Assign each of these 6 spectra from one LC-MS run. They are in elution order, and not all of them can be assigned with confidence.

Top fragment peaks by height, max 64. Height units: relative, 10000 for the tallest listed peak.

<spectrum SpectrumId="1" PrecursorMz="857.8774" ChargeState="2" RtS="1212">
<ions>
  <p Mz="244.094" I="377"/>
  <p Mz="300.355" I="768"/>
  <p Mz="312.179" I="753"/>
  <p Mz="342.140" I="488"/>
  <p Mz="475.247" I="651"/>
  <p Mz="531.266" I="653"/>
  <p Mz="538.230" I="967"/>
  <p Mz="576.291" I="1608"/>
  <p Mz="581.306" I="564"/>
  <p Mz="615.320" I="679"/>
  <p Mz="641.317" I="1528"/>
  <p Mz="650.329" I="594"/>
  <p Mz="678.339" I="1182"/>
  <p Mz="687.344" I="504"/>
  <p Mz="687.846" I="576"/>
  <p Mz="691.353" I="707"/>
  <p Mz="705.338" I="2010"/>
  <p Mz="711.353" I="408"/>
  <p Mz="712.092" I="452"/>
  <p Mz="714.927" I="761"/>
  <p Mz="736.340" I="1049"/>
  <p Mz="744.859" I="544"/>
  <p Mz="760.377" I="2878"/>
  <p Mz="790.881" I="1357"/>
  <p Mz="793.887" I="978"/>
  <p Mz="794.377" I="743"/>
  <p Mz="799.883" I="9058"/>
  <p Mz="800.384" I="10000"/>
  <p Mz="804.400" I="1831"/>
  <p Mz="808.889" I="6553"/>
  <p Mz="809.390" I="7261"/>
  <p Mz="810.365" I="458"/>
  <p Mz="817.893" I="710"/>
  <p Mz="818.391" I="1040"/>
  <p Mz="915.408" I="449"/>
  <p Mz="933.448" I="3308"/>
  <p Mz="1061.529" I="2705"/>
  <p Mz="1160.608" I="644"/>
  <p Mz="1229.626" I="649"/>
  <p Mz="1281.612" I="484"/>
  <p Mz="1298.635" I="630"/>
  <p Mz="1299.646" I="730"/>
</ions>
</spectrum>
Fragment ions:
* 312.179 = y2 +HR
* 475.247 = y3 +Y
* 576.291 = y4 +T
* 705.338 = y5 +E
* 804.400 = y6 +V
* 933.448 = y7 +E
* 1061.529 = y8 +K
* 531.266 = y8²⁺
* 1160.608 = y9 +V
* 736.340 = y12²⁺ +GSS[Phospho]
* 244.094 = b3 +AGD
* 1229.626 = y10-H3PO4
* 615.320 = y10-H3PO4²⁺
* 687.344 = y12-H3PO4²⁺
* 744.859 = y13-H3PO4²⁺
* 808.889 = precursor-H3PO4²⁺
* 687.846 = y12-H3PO4²⁺ 13C
* 809.390 = precursor-H3PO4²⁺ 13C
Suggested sequence: AGDGSS[Phospho]VKEVETYHR
ID confidence: high
Bonds covered: 9 of 14 | From protein: ATPase family AAA domain-containing protein 2 (ATAD2, Q6PL18) | Location: 56-70 | Order not shown by the fragments: A1-D3, G4-S6, H14-R15

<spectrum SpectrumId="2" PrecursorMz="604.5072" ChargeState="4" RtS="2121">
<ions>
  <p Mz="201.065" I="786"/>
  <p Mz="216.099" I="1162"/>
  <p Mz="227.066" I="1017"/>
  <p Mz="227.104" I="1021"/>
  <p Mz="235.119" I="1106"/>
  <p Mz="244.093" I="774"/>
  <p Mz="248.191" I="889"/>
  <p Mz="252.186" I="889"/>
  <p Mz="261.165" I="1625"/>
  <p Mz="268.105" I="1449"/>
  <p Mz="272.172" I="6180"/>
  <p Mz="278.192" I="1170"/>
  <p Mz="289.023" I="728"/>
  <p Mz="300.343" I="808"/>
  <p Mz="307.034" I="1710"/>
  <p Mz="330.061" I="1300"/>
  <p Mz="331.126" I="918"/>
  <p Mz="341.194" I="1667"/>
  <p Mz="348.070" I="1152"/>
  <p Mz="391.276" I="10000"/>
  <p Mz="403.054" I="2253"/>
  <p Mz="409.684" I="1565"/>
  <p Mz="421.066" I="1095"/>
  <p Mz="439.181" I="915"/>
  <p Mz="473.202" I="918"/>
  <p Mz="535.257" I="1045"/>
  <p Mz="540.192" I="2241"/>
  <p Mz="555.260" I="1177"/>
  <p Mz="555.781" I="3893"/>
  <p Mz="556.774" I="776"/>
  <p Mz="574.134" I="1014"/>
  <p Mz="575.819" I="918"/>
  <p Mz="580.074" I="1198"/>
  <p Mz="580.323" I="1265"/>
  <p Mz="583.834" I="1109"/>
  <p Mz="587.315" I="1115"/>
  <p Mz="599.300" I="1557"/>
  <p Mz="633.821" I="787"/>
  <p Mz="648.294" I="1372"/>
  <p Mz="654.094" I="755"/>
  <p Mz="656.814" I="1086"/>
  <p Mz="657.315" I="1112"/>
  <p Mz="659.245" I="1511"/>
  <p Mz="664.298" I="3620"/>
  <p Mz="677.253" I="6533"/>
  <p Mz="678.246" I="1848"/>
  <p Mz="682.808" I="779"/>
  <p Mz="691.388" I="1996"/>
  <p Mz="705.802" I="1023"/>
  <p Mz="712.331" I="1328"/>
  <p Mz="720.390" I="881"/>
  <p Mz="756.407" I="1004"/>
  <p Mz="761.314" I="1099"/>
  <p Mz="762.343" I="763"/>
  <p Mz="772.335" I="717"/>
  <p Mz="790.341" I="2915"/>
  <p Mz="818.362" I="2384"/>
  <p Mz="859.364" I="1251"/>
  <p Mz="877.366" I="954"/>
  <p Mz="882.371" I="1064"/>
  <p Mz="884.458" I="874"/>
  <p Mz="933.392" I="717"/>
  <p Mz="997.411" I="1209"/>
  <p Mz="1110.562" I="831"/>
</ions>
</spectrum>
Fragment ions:
* 272.172 = y2 +PR
* 648.294 = y11²⁺
* 705.802 = y12²⁺ +D
* 235.119 = b2 +HP
* 677.253 = b6
* 790.341 = b7 +L
* 877.366 = b8 +S
* 439.181 = b8²⁺
* 341.194 = y3-H3PO4
* 756.407 = y7-H3PO4
* 884.458 = y8-H3PO4
* 1110.562 = y10-H3PO4
* 555.781 = y10-H3PO4²⁺
* 599.300 = y11-H3PO4²⁺
* 656.814 = y12-H3PO4²⁺
* 761.314 = y13-NH3²⁺
* 659.245 = b6-H2O
* 772.335 = b7-H2O
* 859.364 = b8-H2O
* 762.343 = a7
* 331.126 = internal SQD
* 540.192 = internal PPDDD
* 657.315 = y12-H3PO4²⁺ 13C
Suggested sequence: HPPDDDLSQDSPEQEASKS[Phospho]PR
ID confidence: high
Bonds covered: 7 of 20 | From protein: Forkhead box protein J2 (FOXJ2, Q9P0K8) | Location: 154-174 | Order not shown by the fragments: H1-P2, P3-D6, S11-S19, P20-R21

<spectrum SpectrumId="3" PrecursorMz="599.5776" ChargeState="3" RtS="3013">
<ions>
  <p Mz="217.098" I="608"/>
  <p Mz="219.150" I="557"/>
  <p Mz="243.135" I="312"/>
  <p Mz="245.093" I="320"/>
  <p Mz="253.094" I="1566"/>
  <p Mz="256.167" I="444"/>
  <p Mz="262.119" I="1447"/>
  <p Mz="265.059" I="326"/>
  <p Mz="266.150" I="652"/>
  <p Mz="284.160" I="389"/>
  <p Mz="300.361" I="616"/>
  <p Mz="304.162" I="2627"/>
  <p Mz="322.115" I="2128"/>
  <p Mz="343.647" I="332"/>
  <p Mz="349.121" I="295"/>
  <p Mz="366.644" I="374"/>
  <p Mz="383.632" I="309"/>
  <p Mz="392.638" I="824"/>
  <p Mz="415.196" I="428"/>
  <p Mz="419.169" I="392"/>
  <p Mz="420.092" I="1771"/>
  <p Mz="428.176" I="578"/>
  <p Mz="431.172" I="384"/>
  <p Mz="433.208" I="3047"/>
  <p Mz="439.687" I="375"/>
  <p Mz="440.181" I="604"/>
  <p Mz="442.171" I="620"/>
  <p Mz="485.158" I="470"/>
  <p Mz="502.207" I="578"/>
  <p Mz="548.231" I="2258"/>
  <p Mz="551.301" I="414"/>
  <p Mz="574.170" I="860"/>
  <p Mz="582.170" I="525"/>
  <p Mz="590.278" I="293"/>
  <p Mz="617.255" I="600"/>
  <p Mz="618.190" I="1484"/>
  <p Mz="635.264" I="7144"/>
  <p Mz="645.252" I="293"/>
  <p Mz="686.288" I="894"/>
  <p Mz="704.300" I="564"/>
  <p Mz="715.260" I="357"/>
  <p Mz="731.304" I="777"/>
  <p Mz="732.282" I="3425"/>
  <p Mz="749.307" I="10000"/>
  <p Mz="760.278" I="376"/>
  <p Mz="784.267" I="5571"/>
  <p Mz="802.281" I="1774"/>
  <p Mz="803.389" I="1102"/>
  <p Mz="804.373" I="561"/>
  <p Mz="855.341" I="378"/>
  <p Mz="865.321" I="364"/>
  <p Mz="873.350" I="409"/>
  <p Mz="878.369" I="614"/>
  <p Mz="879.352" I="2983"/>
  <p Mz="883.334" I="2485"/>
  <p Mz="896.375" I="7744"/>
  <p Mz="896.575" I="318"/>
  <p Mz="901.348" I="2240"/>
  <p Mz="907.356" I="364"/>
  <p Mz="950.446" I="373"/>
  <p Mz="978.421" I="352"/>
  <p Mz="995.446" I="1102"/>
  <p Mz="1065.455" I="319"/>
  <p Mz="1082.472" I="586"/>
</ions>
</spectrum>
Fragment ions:
* 304.162 = y2 +ER
* 433.208 = y3 +E
* 548.231 = y4 +D
* 635.264 = y5 +S
* 749.307 = y6 +N
* 896.375 = y7 +F
* 995.446 = y8 +V
* 1082.472 = y9 +S
* 253.094 = b2 +DH
* 420.092 = b3 +S[Phospho]
* 618.190 = b5 +PT
* 802.281 = b7 +PS
* 901.348 = b8 +V
* 415.196 = y3-H2O
* 617.255 = y5-H2O
* 731.304 = y6-H2O
* 732.282 = y6-NH3
* 366.644 = y6-NH3²⁺
* 878.369 = y7-H2O
* 879.352 = y7-NH3
* 439.687 = y7-H2O²⁺
* 440.181 = y7-NH3²⁺
* 978.421 = y8-NH3
* 1065.455 = y9-NH3
* 322.115 = b3-H3PO4
* 419.169 = b4-H3PO4
* 349.121 = b6-H2O²⁺
* 704.300 = b7-H3PO4
* 784.267 = b7-H2O
* 392.638 = b7-H2O²⁺
* 883.334 = b8-H2O
* 442.171 = b8-H2O²⁺
* 950.446 = b9-H3PO4
* 873.350 = a8
* 262.119 = internal FN
* 265.059 = internal S[Phospho]P
* 266.150 = internal PSV-H2O
* 284.160 = internal PSV
Suggested sequence: DHS[Phospho]PTPSVFNSDEER
ID confidence: very high
Bonds covered: 11 of 14 | From protein: Pre-mRNA 3'-end-processing factor FIP1 (FIP1L1, Q6UN15) | Location: 490-504 | Order not shown by the fragments: D1-H2, P4-T5, E14-R15

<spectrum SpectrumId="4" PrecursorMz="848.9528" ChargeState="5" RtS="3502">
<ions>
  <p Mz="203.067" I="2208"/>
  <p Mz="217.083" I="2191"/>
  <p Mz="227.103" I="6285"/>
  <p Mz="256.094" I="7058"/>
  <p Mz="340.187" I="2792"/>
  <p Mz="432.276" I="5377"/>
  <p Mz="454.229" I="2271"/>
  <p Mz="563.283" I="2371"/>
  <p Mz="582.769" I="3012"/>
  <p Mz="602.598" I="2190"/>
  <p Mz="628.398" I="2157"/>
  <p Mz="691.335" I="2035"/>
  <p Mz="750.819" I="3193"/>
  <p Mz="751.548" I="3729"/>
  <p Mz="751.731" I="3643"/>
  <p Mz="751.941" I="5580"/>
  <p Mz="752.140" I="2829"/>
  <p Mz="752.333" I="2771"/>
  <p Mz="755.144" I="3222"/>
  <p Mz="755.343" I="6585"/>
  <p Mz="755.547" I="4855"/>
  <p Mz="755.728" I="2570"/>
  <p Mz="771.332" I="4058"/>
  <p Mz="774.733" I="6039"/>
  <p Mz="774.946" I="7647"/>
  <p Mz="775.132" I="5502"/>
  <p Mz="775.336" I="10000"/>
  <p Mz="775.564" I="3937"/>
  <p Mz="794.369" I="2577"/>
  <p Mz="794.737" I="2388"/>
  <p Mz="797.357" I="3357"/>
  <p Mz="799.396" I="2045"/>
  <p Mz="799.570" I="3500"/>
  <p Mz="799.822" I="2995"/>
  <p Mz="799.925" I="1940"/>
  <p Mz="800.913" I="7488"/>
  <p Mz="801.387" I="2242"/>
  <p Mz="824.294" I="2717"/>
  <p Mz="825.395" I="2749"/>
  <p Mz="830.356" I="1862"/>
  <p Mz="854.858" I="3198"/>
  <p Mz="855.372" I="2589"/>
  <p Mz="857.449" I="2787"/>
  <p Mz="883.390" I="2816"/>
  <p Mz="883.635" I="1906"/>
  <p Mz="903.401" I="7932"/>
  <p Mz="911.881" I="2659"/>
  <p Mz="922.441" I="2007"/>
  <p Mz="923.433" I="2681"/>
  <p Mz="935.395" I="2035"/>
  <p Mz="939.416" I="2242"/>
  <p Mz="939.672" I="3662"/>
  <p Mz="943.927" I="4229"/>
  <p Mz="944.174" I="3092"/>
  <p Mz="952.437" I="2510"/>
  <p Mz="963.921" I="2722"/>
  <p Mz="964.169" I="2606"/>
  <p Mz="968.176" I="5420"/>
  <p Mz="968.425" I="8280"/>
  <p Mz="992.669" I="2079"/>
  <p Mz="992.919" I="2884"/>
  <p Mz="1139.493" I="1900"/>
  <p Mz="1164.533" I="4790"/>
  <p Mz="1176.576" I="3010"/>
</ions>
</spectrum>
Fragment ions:
* 563.283 = y6
* 691.335 = y7 +Q
* 952.437 = y9 +FN
* 1164.533 = y11 +PD
* 582.769 = y11²⁺
* 797.357 = y15²⁺
* 854.858 = y16²⁺ +D
* 903.401 = y17²⁺ +P
* 602.598 = y17³⁺
* 203.067 = b2 +DS
* 256.094 = b3-H2O
Suggested sequence: DSAPELNVS[Phospho]S[Phospho]SETEEDKEEAKPDGEKDPDFNQSNGGTK
ID confidence: very low
Alternative assignments: DSAPELNVS[Phospho]SS[Phospho]ETEEDKEEAKPDGEKDPDFNQSNGGTK, very low; DSAPELNVSS[Phospho]S[Phospho]ETEEDKEEAKPDGEKDPDFNQSNGGTK, very low; DSAPELNVS[Phospho]SSET[Phospho]EEDKEEAKPDGEKDPDFNQSNGGTK, very low

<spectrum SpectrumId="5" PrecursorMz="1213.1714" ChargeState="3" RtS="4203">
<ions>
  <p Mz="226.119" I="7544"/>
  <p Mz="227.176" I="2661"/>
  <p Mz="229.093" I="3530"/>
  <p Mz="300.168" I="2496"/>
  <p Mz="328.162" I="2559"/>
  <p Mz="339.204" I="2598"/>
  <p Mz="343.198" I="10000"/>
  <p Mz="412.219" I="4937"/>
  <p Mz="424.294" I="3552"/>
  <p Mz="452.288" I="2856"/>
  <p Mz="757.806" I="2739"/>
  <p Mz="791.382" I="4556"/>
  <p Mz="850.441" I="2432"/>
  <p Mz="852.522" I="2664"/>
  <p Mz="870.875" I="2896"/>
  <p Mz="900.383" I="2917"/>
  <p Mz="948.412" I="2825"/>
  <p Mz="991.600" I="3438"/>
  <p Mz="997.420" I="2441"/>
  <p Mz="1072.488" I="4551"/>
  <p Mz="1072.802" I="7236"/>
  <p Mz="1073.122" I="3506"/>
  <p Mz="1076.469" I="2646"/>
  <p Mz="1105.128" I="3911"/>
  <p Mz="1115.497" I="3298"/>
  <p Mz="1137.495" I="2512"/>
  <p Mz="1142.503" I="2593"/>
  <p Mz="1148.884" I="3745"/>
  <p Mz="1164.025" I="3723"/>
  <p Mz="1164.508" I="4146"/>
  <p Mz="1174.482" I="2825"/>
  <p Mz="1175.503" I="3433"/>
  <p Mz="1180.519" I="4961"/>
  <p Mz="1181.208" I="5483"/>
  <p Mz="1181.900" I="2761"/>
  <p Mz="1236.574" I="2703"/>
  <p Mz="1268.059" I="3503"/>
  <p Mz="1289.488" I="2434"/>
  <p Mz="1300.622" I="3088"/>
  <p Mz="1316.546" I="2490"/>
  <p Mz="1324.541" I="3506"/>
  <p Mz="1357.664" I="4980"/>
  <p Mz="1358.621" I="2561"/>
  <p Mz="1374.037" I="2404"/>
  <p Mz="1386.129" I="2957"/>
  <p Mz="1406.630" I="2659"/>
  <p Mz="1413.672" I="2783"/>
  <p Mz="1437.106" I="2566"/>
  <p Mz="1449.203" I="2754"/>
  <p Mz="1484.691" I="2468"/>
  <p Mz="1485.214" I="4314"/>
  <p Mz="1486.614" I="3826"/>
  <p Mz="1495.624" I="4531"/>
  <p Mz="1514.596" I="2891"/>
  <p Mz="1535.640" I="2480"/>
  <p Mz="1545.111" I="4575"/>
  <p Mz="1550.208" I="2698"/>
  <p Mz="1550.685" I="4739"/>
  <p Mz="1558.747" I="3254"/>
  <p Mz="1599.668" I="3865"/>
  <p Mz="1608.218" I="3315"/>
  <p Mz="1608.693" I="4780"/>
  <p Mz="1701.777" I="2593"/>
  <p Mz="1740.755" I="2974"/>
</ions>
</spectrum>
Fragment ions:
* 343.198 = y3 +PQV
* 948.412 = y8
* 227.176 = b2 +LL
* 452.288 = b5 +GPA
* 1740.755 = b17
* 870.875 = b17²⁺
* 412.219 = y4-H3PO4
* 850.441 = y8-H3PO4
* 1174.482 = y10-NH3
* 1289.488 = y11-NH3
* 900.383 = y16-H3PO4²⁺
* 1076.469 = y19-H3PO4²⁺
* 1316.546 = y24-H3PO4²⁺
* 1374.037 = y25-H3PO4²⁺
* 424.294 = a5
* 1180.519 = precursor-H3PO4³⁺
* 226.119 = internal GPA
* 339.204 = internal LGPA
Suggested sequence: LLGPAPEDDGGHNDHSQPQAS[Phospho]QDQDSHTLS[Phospho]PQV
ID confidence: moderate
Alternative assignments: LLGPAPEDDGGHNDHSQPQAS[Phospho]QDQDS[Phospho]HTLSPQV, very low
From protein: Zinc finger protein 592 (ZNF592, Q92610) | Location: 1235-1267

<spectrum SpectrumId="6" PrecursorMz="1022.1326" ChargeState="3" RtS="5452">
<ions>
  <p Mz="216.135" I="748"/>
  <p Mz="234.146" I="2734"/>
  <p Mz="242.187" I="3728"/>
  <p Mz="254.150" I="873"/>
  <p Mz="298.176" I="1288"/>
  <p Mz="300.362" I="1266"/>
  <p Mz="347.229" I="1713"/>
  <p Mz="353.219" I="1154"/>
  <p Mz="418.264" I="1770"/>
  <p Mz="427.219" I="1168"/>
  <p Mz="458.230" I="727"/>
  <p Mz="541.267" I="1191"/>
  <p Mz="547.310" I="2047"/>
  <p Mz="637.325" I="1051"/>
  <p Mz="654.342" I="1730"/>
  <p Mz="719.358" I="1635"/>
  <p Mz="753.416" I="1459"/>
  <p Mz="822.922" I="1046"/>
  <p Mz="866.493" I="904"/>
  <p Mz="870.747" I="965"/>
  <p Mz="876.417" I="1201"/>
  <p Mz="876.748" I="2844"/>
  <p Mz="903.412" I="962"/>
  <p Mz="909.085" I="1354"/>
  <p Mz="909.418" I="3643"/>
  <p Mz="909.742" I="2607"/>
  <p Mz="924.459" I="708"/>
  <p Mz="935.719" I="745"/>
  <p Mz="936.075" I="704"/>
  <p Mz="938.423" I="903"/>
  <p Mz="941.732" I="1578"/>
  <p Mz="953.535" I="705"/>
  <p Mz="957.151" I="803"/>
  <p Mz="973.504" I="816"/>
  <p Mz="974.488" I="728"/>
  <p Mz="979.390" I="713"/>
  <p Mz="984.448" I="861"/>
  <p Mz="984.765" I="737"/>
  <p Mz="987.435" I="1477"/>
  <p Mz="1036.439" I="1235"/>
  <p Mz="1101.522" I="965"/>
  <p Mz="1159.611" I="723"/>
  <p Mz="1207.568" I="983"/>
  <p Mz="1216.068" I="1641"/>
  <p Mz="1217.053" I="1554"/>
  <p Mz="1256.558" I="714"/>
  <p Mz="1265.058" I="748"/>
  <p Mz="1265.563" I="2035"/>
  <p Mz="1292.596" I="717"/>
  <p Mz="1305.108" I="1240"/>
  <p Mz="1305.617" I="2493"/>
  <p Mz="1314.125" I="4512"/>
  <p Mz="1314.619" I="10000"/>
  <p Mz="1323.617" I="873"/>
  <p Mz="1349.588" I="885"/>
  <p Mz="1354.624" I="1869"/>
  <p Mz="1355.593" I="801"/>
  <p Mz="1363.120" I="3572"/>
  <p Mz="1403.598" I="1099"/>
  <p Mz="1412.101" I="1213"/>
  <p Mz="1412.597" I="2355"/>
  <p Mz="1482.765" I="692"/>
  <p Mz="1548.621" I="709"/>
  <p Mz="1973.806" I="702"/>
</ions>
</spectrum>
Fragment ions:
* 234.146 = y2 +SK
* 347.229 = y3 +L
* 418.264 = y4 +A
* 547.310 = y5 +E
* 719.358 = y7 +GD
* 1412.101 = y25²⁺
* 941.732 = y25³⁺
* 242.187 = b2 +IK
* 216.135 = y2-H2O
* 1548.621 = y14-H3PO4
* 1036.439 = y19-H3PO4²⁺
* 1265.058 = y23-H3PO4²⁺
* 1363.120 = y25-H3PO4²⁺
* 1403.598 = y25-NH3²⁺
* 298.176 = internal PVT
* 427.219 = internal PVTE
* 654.342 = internal PVTENL
* 1265.563 = y23-H3PO4²⁺ 13C
* 1412.597 = y25²⁺ 13C
Suggested sequence: IKPVTENLVLSSHTGFC[Carbamidomethyl]QS[Phospho]S[Phospho]GDEALSK
ID confidence: low
Alternative assignments: IKPVTENLVLSSHT[Phospho]GFC[Carbamidomethyl]QS[Phospho]SGDEALSK, very low; IKPVTENLVLSSHT[Phospho]GFC[Carbamidomethyl]QSS[Phospho]GDEALSK, very low

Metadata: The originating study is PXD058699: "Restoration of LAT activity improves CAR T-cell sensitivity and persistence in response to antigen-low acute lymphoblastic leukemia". Source species: Homo sapiens. Conditions of this sample: strain: Jurkat (CD22BBz CAR clone) co-incubated with NALM6; material: cells; time: 15 min co-incubation; extract: phosphopeptides (TiO2 and Fe-NTA enrichment); fraction: high pH fraction 6. The protein sample was treated with trypsin for digestion. Acquisition: HCD on Q Exactive HF-X.